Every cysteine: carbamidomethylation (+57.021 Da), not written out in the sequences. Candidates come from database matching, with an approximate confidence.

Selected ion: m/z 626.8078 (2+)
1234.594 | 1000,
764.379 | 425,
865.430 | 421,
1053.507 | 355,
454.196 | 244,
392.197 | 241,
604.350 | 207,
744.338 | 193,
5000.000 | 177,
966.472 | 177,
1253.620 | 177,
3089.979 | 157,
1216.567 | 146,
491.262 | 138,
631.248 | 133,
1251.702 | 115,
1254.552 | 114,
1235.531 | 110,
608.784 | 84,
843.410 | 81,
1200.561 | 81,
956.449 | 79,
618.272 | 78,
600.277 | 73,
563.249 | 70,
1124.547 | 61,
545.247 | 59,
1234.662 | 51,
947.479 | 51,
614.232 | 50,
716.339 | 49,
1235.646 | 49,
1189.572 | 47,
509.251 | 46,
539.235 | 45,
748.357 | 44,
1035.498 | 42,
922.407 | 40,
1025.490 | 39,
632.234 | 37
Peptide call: QASTTCIVNMK (confidence 99%)
PTMs: only the fixed ones; Formula: C50H89N15O18S2; Monoisotopic mass: 1251.5951 Da; Matched intensity: 43%; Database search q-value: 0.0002; Precursor neutral mass: 1251.601 Da
Interpreted peaks:
y6: 764.379
y7: 865.430
y9: 1053.507
y3: 392.197
y5: 604.350
b7-H2O: 744.338
y8: 966.472
y4: 491.262
b6-H2O: 631.248
b8-H2O: 843.410
y10: 1124.547
y9-H2O: 1035.498
b6-NH3: 632.234

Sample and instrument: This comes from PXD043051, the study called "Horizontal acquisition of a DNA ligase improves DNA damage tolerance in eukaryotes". Organism(s): Adineta vaga. Recorded for this sample: material: whole animal soluble protein extract. Digest: trypsin. Which instrument? timsTOF Pro.